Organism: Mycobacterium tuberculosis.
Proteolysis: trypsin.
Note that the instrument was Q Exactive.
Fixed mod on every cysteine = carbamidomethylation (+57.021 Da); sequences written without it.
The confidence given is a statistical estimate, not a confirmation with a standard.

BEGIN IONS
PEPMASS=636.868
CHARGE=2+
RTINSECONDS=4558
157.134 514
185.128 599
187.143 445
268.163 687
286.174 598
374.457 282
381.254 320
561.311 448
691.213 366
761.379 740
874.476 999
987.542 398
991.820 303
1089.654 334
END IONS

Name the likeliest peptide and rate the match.
ALTLLAELWSR [very strong, 99%]

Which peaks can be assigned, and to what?
561.311 is y4 | 761.379 is y6 | 874.476 is y7 | 987.542 is y8 | 185.128 is b2 | 286.174 is b3 | 268.163 is b3-H2O | 381.254 is b4-H2O | 157.134 is a2

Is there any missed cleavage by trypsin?
Count: 0.